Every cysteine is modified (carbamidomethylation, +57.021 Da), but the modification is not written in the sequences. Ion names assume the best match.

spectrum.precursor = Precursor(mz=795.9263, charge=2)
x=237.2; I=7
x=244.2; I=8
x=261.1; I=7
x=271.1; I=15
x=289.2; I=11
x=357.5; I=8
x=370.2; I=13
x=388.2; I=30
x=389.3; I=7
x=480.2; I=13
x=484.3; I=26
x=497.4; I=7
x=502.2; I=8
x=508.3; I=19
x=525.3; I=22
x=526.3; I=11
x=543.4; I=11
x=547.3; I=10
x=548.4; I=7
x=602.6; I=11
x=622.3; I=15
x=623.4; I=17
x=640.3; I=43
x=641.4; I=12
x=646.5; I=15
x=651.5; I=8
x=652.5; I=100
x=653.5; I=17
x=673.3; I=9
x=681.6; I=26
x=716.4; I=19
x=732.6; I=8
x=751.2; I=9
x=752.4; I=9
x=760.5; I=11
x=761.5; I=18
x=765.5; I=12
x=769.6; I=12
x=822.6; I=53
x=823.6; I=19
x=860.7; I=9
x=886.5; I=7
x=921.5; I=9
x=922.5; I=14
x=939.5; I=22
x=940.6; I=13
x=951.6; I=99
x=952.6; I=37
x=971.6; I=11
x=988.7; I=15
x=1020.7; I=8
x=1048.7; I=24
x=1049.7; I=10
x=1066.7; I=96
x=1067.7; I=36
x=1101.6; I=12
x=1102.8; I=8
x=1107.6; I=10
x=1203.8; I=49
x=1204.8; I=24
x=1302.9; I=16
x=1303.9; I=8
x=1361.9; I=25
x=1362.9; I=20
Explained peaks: y4 at 484.3, y6 +PA at 652.5, y7 +L at 765.5, y8 +G at 822.6, y9 +E at 951.6, y10 +N[Deamidated] at 1066.7, y11 +H at 1203.8, y11 2+ at 602.6, y12 +V at 1302.9, b2 +CK at 289.2, b3 +V at 388.2, b4 +H at 525.3, b5 +N[Deamidated] at 640.3, b8 +EGL at 939.5, b10 +PA at 1107.6, y10-H2O at 1048.7, b2-H2O at 271.1, b3-H2O at 370.2, b4-NH3 at 508.3, b5-H2O at 622.3, b5-NH3 at 623.4, b8-H2O at 921.5, b8-NH3 at 922.5, a2 at 261.1, a4 at 497.4, b3 13C at 389.3, b5 13C at 641.4, y6 13C at 653.5, y8 13C at 823.6, b8 13C at 940.6, y9 13C at 952.6, y10-H2O 13C at 1049.7, y10 13C at 1067.7, y11 13C at 1204.8, y12 13C at 1303.9
Sequences that fit:
1. CKVHN[Deamidated]EGLPAPIVR, probability 0.99
Mods: deamidation on N5; Bonds covered: 8 of 13; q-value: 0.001; Precursor neutral mass: 1589.838 Da

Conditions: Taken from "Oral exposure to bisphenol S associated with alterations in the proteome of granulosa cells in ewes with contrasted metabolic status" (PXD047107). In terms of species, the sample is from Ovis aries. Sample details: strain: Ile-de-France; material: granulosa cells from preovulatory follicles; fraction: gel band 2. Digestion enzyme: trypsin. The mass spectrometer was LTQ Orbitrap Velos. Fragment tolerance: 0.5 m/z.